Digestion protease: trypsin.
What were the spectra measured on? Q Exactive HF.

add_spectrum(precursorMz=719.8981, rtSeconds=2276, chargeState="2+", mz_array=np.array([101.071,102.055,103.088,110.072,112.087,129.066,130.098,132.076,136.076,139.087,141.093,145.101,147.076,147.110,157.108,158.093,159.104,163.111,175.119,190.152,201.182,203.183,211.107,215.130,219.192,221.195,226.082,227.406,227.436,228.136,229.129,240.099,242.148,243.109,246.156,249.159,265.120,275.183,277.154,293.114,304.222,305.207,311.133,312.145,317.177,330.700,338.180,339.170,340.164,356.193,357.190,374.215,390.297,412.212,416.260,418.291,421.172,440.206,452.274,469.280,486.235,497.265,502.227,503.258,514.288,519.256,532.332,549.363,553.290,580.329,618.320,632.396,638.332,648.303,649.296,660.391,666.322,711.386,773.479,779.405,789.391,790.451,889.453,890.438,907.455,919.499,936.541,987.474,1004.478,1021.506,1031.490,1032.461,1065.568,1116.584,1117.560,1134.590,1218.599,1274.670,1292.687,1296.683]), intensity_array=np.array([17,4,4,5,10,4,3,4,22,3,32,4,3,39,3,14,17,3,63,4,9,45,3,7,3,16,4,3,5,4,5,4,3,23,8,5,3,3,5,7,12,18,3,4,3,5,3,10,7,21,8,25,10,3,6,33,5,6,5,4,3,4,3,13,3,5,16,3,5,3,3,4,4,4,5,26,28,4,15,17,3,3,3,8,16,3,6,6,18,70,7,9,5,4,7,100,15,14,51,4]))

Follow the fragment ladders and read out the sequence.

The neutral mass is 1437.782 Da for the 2+ precursor at m/z 719.8981.

The y series goes from the C-terminus, and its starting value is water plus a proton (19.018):
y1 175.119: +156.101 = R
y2 246.156: +71.037 = A
y3 374.215: +128.059 = Q
y4 503.258: +129.043 = E
y5 666.322: +163.064 = Y
y6 779.405: +113.083 = L/I
y7 907.455: +128.050 = Q
y8 1021.506: +114.051 = N
Going from the last y ion to the whole peptide (MH+): 417.28 = L/I with the terminal +304.21

b ions in order from the N-terminus, measured from a proton (1.007):
b1 418.291: +417.284 = L/I with the terminal +304.21
b2 532.332: +114.041 = N
b3 660.391: +128.059 = Q
b4 773.479: +113.088 = L/I
b5 936.541: +163.062 = Y
b6 1065.568: +129.027 = E
The gap from the last b ion to the whole peptide (MH+, less water) is 355.21, which corresponds to an unread stretch

[+304.2054]-INQLYEQAR matches; calculated mass 1437.788 Da. The ladders do not distinguish L from I.

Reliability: 99%
Annotated peaks:
  1021.506 y8
  175.119 y1
  418.291 b1
  666.322 y5
  660.391 b3
  374.215 y3
  136.076 Y immonium
  356.193 internal-NQL
  1004.478 y8-NH3
  779.405 y6
  101.071 Q immonium
  907.455 y7
  532.332 b2
  773.479 b4
  158.093 y1-NH3
  503.258 y4
  112.087 R-NH3 immonium
  390.297 a1
  246.156 y2
  357.190 y3-NH3
  890.438 y7-NH3
  936.541 b5
  229.129 y2-NH3
  421.172 internal-YEQ
  649.296 y5-NH3
  1065.568 b6
  519.256 internal-NQLY
  711.386 prec-NH3++
  632.396 a3
  648.303 y5-H2O
  102.055 E immonium
  486.235 y4-NH3
  889.453 y7-H2O
  157.108 y1-H2O